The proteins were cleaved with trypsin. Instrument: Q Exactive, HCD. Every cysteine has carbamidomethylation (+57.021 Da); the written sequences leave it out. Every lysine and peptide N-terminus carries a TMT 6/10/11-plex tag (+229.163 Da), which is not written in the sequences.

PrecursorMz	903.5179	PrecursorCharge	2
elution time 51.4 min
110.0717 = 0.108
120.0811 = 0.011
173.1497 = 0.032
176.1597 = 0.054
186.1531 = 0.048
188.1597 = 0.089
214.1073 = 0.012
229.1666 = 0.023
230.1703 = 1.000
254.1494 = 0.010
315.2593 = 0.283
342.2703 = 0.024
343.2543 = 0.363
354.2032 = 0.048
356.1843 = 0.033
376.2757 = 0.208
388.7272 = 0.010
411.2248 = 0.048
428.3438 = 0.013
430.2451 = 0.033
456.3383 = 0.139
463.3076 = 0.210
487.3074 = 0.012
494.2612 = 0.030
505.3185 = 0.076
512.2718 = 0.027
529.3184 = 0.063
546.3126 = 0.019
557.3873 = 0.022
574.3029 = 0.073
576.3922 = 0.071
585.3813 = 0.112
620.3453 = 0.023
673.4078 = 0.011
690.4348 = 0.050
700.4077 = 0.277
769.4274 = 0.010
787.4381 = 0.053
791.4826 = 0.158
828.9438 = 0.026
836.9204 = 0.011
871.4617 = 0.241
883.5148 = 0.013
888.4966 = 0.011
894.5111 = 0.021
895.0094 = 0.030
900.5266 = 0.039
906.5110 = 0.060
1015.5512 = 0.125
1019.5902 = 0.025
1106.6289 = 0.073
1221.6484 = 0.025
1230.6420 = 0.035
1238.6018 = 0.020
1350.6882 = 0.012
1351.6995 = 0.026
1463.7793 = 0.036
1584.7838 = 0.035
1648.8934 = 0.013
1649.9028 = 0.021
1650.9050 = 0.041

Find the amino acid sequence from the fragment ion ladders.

Since the precursor at m/z 903.5179 has charge 2+, its neutral mass is 1805.021 Da.

Stepping through the y ions from the C-terminus, beginning from water plus a proton (19.018):
y1 376.2757: +357.2579 = K(+229.16)
y2 463.3076: +87.0319 = S
y3 576.3922: +113.0846 = L/I
y4 690.4348: +114.0426 = N
y5 791.4826: +101.0478 = T
y6 906.5110: +115.0284 = D
y7 1019.5902: +113.0792 = L/I
y8 1106.6289: +87.0387 = S
y9 1221.6484: +115.0195 = D
y10 1350.6882: +129.0398 = E
y11 1463.7793: +113.0911 = L/I
Subtracting the last y ion from MH+: 342.25 = L/I with the terminal +229.16

Take a proton (1.007) as the start and read the b series from the N-terminus:
b1 343.2543: +342.2470 = L/I with the terminal +229.16
b2 456.3383: +113.0840 = L/I
b3 585.3813: +129.0430 = E
b4 700.4077: +115.0264 = D
b5 787.4381: +87.0304 = S
b6 900.5266: +113.0885 = L/I
b7 1015.5512: +115.0246 = D
b9 1230.6420: +215.0908 = a gap that may be N + T, or Q + S (this step gives no order)
From the final b ion to the full peptide (MH+, water subtracted): 557.38 = a stretch that the mass alone does not identify

Peptide: ILEDSLDTNLSK | calculated mass: 1805.019 Da. The mass differences alone cannot distinguish L from I.

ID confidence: very high, 99%
Peaks accounted for: tag ion = 230.1703, b1 = 343.2543, a1 = 315.2593, b4 = 700.4077, y2 = 463.3076, y1 = 376.2757, y5 = 791.4826, b2 = 456.3383, b7 = 1015.5512, b3 = 585.3813, y8 = 1106.6289, y3 = 576.3922, y6 = 906.5110, b5 = 787.4381, y4 = 690.4348, b6 = 900.5266, y11 = 1463.7793, b9 = 1230.6420, precursor-NH3++ = 895.0094, y9 = 1221.6484, y7 = 1019.5902, a3 = 557.3873, precursor-H2O++ = 894.5111, a2 = 428.3438, y10 = 1350.6882, y4-NH3 = 673.4078, y6-H2O = 888.4966, b5-H2O = 769.4274